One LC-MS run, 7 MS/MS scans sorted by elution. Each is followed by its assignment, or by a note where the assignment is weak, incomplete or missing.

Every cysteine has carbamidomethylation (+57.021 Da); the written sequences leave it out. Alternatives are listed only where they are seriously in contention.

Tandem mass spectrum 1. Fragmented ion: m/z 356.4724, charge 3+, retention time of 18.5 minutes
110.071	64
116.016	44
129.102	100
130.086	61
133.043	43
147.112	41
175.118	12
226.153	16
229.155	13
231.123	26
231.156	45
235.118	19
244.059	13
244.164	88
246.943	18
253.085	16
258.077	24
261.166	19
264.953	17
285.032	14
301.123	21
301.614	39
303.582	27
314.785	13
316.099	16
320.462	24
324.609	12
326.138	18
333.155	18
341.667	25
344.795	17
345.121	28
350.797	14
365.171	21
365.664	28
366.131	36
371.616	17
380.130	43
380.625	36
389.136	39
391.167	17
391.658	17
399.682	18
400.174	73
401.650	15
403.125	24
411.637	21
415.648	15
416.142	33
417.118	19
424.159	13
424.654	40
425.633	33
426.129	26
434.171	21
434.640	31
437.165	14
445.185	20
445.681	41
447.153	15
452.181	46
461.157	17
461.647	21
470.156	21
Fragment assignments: no ion series assigned
Best candidate: unidentified

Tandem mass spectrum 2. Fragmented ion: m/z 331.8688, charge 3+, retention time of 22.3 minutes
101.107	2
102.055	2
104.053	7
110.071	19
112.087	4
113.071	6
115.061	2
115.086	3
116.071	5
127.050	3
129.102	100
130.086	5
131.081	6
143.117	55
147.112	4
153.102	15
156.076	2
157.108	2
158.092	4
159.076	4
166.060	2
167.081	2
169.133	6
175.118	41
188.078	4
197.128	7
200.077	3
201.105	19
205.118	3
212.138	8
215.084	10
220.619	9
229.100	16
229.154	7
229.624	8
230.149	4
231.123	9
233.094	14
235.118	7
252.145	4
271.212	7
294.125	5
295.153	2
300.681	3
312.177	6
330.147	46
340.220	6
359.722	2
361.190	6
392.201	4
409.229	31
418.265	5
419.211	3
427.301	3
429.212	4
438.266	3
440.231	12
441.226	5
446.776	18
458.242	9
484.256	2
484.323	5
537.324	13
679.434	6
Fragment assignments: b2++ (129.102); y1 (175.118); y3 (409.229); imm(H) (110.071); imm(M) (104.053); y2 (312.177); y1-NH3 (158.092); imm(R-NH3) (112.087); y3-NH3 (392.201); y3++ (205.118); y2-NH3 (295.153); a1 (101.107); y1-H2O (157.108)
Best candidate: KKMVPPHR isolated at M+1 [very weak]

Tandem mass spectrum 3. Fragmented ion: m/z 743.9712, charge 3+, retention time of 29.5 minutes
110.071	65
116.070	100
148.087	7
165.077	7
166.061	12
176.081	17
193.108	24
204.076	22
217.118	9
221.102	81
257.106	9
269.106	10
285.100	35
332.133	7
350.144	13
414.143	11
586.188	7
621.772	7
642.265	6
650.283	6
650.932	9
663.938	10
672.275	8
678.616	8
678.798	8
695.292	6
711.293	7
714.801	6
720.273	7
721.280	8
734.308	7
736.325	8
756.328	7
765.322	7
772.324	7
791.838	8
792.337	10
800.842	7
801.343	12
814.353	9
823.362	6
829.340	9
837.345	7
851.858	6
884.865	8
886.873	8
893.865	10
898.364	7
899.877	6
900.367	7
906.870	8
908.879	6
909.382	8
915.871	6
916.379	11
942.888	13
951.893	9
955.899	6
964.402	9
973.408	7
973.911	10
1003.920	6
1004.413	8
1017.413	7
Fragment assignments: y1 (116.070); b2-CH4SO (221.102); imm(H) (110.071); b2 (285.100); b3-CH4SO (350.144); b15-H2O++ (801.343); b3 (414.143); y19++ iso1 (973.911); a2 (257.106); y16-NH3++ (814.353); y2 (217.118); y19-H2O++ (964.402); y18++ iso1 (909.382); b17-NH3++ (886.873); y18-NH3++ (900.367); y19++ (973.408); b5 (586.188); y18-H2O++ (899.877); y18++ (908.879)
Best candidate: M[Oxidation]HEGDEGPGHHHKPGLGEGTP + a calcium ion in place of two protons (+37.947 Da) (site open) [weak]

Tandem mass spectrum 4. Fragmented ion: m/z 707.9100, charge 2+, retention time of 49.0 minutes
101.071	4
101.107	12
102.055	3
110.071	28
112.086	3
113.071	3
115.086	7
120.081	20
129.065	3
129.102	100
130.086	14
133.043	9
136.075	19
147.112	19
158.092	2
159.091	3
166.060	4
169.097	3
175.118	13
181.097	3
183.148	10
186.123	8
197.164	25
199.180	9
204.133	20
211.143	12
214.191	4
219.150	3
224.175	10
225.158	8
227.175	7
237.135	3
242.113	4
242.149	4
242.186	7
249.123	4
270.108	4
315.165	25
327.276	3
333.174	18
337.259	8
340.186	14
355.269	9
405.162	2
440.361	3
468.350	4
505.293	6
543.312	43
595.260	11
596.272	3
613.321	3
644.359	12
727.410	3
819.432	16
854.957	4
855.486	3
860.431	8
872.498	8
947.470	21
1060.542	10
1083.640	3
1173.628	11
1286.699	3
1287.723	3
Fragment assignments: y1-H2O (129.102); y5 (543.312); y3-H2O (315.165); y9 (947.470); y2 (204.133); y1 (147.112); y3 (333.174); int PIE (340.186); y1-NH3 (130.086); int PI (211.143); a1 (101.107); y6 (644.359); y11 (1173.628); int PI-CO (183.148); b2-H2O (224.175); y10 (1060.542); int LL-CO (199.180); b3 (355.269); y8 (860.431); y2-H2O (186.123); b3-H2O (337.259); b2-NH3 (225.158); b8 (872.498); int LL (227.175); b2 (242.186); b4 (468.350); a2 (214.191); a3 (327.276); b8-NH3 (855.486); y12 (1286.699); a4 (440.361); imm(E) (102.055); int SSET (405.162)
Best candidate: KLLLSSETPIEGK [very strong]
Precursor mass error: -1.7 ppm | Specificity: one end was not made by the enzyme | Residues whose order the peaks leave open: S6-E7, P9-I10

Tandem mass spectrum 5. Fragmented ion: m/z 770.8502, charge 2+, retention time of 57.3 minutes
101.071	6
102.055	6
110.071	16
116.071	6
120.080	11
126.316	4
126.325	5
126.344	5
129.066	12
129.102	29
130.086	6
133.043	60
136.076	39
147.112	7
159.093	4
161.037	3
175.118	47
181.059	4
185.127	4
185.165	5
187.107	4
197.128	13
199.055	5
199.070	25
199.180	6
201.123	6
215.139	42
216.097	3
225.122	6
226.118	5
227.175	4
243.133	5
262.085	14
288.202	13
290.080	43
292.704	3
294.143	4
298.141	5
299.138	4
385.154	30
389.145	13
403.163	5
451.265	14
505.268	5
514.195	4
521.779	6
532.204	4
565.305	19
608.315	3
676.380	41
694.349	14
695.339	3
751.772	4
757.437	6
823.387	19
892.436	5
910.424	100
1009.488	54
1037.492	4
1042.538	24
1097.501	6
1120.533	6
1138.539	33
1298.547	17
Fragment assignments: y7 (910.424); imm(C(cam)) (133.043); y8 (1009.488); y1 (175.118); int CE (290.080); a2 (215.139); imm(Y) (136.076); y9 (1138.539); b3-H2O (385.154); y6 (823.387); y4 (565.305); y5 (694.349); int CE-CO (262.085); y3 (451.265); y2 (288.202); int CEV (389.145); y9-H2O (1120.533); a1 (102.055); b2-H2O (225.122); b2 (243.133); b3 (403.163); b4-H2O (514.195); b4 (532.204); int VS (187.107)
Best candidate: EICEVSEENYIR [very strong]
Precursor mass error: -1.1 ppm | Specificity: one end was not made by the enzyme | Residues whose order the peaks leave open: E1-I2

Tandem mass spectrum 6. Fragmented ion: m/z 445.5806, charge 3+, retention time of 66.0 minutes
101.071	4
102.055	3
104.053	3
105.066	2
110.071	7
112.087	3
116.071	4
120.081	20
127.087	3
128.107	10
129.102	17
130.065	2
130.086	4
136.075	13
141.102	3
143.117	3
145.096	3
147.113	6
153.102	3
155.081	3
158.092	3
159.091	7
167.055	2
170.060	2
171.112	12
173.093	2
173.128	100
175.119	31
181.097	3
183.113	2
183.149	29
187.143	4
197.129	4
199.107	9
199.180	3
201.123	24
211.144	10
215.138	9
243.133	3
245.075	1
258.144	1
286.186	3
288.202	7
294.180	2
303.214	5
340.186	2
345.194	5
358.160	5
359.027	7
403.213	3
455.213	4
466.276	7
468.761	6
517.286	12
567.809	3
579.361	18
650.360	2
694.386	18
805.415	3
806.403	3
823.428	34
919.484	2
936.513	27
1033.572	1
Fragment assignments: a2 (173.128); y6 (823.428); y1 (175.119); int PL-CO (183.149); y7 (936.513); b2 (201.123); y5 (694.386); y4 (579.361); imm(Y) (136.075); y8++ (517.286); int TP-CO (171.112); int PL (211.144); int IT (215.138); int TP (199.107); y3 (466.276); y7++ (468.761); y8+++ (345.194); y2 (303.214); int LED (358.160); int IT-H2O (197.129); int IT-CO (187.143); int PLED (455.213); imm(R-NH3) (112.087); y2-NH3 (286.186); y1-NH3 (158.092); y6-H2O (805.415); y6-H2O++ (403.213); imm(E) (102.055); int LE (243.133); y6-NH3 (806.403); int TP-H2O (181.097); y9++ (567.809); int PLE (340.186); b2-H2O (183.113); y7-NH3 (919.484); y8 (1033.572); int ED (245.075)
Best candidate: SITPLEDLYKR [very strong]
Precursor mass error: -3.1 ppm | Specificity: one end was not made by the enzyme | Residues whose order the peaks leave open: S1-I2

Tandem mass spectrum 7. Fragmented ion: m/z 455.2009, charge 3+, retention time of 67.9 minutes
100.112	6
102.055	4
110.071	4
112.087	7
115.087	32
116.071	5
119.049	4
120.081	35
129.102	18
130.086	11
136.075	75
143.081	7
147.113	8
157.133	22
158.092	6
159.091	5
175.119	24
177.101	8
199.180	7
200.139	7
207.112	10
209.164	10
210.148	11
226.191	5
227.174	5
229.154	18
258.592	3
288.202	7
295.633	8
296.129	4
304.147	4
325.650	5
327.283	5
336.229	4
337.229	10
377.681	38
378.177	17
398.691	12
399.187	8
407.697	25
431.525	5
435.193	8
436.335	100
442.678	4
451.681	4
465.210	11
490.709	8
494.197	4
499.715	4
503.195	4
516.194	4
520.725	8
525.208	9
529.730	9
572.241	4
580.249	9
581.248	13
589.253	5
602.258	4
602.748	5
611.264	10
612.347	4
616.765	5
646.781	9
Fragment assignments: imm(Y) (136.075); imm(F) (120.081); a2 (115.087); y1 (175.119); y7++ (465.210); y9++ (611.264); y10++ (646.781); y8++ (529.730); y8-H2O++ (520.725); y2 (288.202); imm(R-NH3) (112.087); b2 (143.081); y1-NH3 (158.092); y9-NH3++ (602.748); y10+++ (431.525); y9-H2O++ (602.258); y5-NH3 (612.347); imm(E) (102.055)
Best candidate: AAYEDFNVQLR, carrying a calcium ion in place of two protons (+37.947 Da) at an undetermined site [strong]

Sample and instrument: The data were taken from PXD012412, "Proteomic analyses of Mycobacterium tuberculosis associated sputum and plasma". Species in the dataset: Mycobacterium tuberculosis and Homo sapiens. Conditions of this sample: extract: FASP tryptic digest. Protein digestion was performed with trypsin. Instrument: Q Exactive (fragmentation by HCD).